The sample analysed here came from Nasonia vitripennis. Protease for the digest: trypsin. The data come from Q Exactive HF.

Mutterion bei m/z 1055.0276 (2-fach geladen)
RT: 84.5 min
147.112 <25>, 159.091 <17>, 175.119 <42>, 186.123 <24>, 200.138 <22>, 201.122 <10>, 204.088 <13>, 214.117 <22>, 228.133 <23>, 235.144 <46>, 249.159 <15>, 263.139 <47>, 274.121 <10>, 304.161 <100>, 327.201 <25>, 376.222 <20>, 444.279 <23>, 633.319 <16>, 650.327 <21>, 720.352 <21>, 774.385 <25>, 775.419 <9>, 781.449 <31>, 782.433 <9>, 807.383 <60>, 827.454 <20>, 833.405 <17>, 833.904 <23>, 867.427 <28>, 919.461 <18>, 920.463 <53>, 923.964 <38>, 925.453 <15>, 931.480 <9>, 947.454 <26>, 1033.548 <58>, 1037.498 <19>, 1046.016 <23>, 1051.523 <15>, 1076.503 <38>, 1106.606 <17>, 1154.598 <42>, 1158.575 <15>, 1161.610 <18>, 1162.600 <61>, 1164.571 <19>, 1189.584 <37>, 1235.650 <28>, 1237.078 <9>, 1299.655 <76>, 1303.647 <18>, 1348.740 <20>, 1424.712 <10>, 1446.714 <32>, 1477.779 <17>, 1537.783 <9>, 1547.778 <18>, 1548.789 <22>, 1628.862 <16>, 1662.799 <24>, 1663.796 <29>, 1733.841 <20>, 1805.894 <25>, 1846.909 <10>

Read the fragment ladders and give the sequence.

The 2+ precursor ion, m/z 1055.0276, has neutral mass 2108.041 Da.

y ladder as read from the C-terminus, with water plus a proton (19.018) as the base:
y1 175.119: +156.101 = R
y2 304.161: +129.042 = E
y 633.319: +329.158 = unidentified residues
y 720.352: +87.033 = S
y 807.383: +87.031 = S
y 920.463: +113.080 = L/I
y 1033.548: +113.085 = L/I
y 1162.600: +129.052 = E
y 1299.655: +137.055 = H
y 1446.714: +147.059 = F
y 1547.778: +101.064 = T
y 1662.799: +115.021 = D
y 1733.841: +71.042 = A
y 1846.909: +113.068 = L/I
The last y ion falls 262.14 short of MH+, which corresponds to perhaps V + Y (order unknown)

From a start of one proton (1.007), the b ions read from the N-terminal end:
b2 263.139: +262.132 = perhaps V + Y (order unknown)
b3 376.222: +113.083 = L/I
b 947.454: +571.232 = unidentified residues
b 1076.503: +129.049 = E
b 1189.584: +113.081 = L/I
b 1805.894: +616.310 = unidentified residues
Subtracting water and the last b ion from MH+: 285.14 = perhaps E + R, or V + W (order unknown)

Reading, N- to C-terminus: [262.132 Da]LADTFHELLSS[329.158 Da]ER (unresolved stretches are given as masses). Each L may be isoleucine.

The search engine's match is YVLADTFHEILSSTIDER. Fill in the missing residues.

The gap of 262.132 is YV, calculated 262.132.
The gap of 329.158 is TID, calculated 329.159.
Calculated mass 2108.043 Da; observed 2108.041 Da.

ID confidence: very strong
Fragment ions: 175.119 y1 | 201.122 LS internal | 235.144 a2 | 263.139 b2 | 304.161 y2 | 376.222 b3 | 633.319 y5 | 650.327 y11^2 | 720.352 y6 | 774.385 y13^2 | 807.383 y7 | 867.427 y15^2 | 919.461 a8 | 920.463 y8 | 923.964 y16^2 | 947.454 b8 | 1033.548 y9 | 1046.016 precursor-18^2 | 1076.503 b9 | 1162.600 y10 | 1189.584 b10 | 1299.655 y11 | 1446.714 y12 | 1547.778 y13 | 1548.789 y13 M+1 | 1662.799 y14 | 1663.796 y14 M+1 | 1733.841 y15 | 1805.894 b16 | 1846.909 y16